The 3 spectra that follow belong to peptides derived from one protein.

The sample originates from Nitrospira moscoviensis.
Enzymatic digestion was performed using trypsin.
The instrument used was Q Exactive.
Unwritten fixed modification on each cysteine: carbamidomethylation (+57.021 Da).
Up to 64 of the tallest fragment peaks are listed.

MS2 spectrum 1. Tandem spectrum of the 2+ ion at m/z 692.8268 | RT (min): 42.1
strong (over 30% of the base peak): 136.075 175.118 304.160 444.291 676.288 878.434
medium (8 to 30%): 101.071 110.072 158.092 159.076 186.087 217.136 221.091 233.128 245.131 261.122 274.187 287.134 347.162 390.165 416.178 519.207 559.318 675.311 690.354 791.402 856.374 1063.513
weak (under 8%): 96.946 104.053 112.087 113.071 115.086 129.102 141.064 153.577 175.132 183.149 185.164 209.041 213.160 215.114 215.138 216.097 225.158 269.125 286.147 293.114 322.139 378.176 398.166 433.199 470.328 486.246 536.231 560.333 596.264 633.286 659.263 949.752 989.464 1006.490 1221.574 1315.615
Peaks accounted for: 175.118 = y1 | 274.187 = y2 | 444.291 = y4 | 559.318 = y5 | 690.354 = y6 | 791.402 = y7 | 878.434 = y8 | 1006.490 = y9 | 1063.513 = y10 | 1221.574 = y12 | 221.091 = b2 | 322.139 = b3 | 158.092 = y1-NH3 | 989.464 = y9-NH3 | 141.064 = internal GT-H2O | 159.076 = internal GT | 185.164 = internal IV-CO | 186.087 = internal GQ | 213.160 = internal IV | 216.097 = internal QS | 269.125 = internal TGQ-H2O | 287.134 = internal TGQ | 101.071 = immonium Q | 104.053 = immonium M | 112.087 = immonium R-NH3 | 136.075 = immonium Y
ID: YGTGQSTMDGIVR (0.99)

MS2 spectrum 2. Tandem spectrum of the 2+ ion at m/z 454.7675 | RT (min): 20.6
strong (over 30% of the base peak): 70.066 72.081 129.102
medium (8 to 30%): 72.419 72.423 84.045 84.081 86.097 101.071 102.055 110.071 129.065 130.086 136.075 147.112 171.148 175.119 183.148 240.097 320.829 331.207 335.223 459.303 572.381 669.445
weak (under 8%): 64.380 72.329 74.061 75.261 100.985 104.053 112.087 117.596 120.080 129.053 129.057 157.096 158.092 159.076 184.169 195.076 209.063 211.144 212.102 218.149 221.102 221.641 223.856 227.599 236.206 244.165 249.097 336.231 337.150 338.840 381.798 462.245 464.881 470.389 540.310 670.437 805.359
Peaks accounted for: 175.119 = y1 | 331.207 = y3 | 459.303 = y4 | 572.381 = y5 | 669.445 = y6 | 335.223 = y6²⁺ | 240.097 = b2 | 337.150 = b3 | 158.092 = y1-NH3 | 221.641 = y4-NH3²⁺ | 84.045 = a1 | 212.102 = a2 | 129.102 = internal GV-CO | 157.096 = internal GV | 183.148 = internal PL-CO | 211.144 = internal PL | 70.066 = immonium P | 72.081 = immonium V | 84.081 = immonium K-NH3 | 86.097 = immonium L/I | 101.071 = immonium Q | 112.087 = immonium R-NH3
ID: (-17.03)-QQPLKGVR (0.99)

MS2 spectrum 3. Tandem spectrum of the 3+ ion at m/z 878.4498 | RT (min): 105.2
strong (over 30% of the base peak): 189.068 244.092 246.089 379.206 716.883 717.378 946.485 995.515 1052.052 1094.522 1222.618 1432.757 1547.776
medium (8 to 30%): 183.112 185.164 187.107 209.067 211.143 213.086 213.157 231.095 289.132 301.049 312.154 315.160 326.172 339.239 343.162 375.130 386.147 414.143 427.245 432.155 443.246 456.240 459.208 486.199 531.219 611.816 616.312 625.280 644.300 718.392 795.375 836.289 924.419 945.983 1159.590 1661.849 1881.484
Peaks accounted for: 379.206 = y3 | 625.280 = y5 | 795.375 = y7 | 924.419 = y8 | 1094.522 = y10 | 1222.618 = y11 | 611.816 = y11²⁺ | 1432.757 = y13 | 716.883 = y13²⁺ | 1547.776 = y14 | 945.983 = y17²⁺ | 995.515 = y18²⁺ | 1052.052 = y19²⁺ | 189.068 = b2 | 246.089 = b3 | 432.155 = b5 | 531.219 = b6 | 644.300 = b7 | 414.143 = b5-H2O | 946.485 = b19-H2O²⁺ | 616.312 = a7 | 185.164 = internal VI-CO | 211.143 = internal PL | 213.086 = internal DP | 213.157 = internal VI | 231.095 = internal TE | 244.092 = internal GAD | 326.172 = internal IDP | 339.239 = internal PLK | 343.162 = internal GADV | 375.130 = internal MGAD | 443.246 = internal IVTE | 459.208 = internal TEID
ID: GMGADVIVTEIDPLKGLEAVMDGFR (0.99)

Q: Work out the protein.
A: Adenosylhomocysteinase (ahcY, A0A0K2G8F8).

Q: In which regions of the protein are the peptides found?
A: QQPLKGVR (38-45), YGTGQSTMDGIVR (187-199), GMGADVIVTEIDPLKGLEAVMDGFR (228-252).

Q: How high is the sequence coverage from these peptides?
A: 46 of 418 amino acid residues (11%).